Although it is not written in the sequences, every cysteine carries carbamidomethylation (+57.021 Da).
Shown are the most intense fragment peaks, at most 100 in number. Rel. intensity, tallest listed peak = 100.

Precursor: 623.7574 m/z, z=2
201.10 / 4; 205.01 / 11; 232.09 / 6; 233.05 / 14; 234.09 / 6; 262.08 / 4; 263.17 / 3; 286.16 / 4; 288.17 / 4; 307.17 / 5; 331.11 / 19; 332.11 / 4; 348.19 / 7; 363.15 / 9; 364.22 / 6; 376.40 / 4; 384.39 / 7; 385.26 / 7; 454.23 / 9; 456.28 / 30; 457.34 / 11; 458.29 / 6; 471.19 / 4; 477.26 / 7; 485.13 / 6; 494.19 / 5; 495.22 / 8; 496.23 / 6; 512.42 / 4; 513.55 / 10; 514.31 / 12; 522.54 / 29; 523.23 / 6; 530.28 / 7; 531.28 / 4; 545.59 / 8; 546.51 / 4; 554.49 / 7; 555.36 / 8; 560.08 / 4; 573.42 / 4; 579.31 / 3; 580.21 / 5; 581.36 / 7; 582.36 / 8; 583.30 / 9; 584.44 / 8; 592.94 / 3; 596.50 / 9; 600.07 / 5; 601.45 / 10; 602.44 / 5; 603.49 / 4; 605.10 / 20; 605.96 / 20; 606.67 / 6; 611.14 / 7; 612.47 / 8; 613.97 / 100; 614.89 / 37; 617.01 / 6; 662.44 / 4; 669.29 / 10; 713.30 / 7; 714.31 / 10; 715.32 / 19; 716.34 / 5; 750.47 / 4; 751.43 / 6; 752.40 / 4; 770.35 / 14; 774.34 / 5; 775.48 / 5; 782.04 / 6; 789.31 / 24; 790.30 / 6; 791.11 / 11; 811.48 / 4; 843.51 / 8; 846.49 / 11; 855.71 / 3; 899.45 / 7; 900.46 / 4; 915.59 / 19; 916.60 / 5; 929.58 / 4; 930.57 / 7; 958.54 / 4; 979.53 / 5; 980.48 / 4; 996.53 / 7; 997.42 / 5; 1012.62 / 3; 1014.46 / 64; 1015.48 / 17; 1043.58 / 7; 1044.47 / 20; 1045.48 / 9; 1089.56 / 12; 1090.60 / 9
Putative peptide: TMDETNTFCK - 99%
Theoretical neutral mass: 1245.5006 Da
Mass error: -0.3 ppm
Backbone bonds with an ion: 7 of 9
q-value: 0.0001
Species: Trypanosoma brucei
Residues the ladder does not order: T1-M2, C9-K10
Peak identities: 205.01 a2; 233.05 b2; 307.17 y2; 348.19 b3; 454.23 y3; 477.26 b4; 555.36 y4; 669.29 y5; 770.35 y6; 899.45 y7; 900.46 y7 iso1; 1014.46 y8; 1015.48 y8 iso1

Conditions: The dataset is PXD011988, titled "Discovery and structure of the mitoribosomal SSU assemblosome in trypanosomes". The sample derives from Trypanosoma brucei brucei TREU927. Sample conditions: strain: TREU927; material: affinity-purified mitoribosomal small subunit assembly intermediate. Proteolysis was carried out with trypsin. Tandem mass spectra were obtained on LTQ Orbitrap Elite. Fragment masses are of low resolution, good to about 0.5 m/z.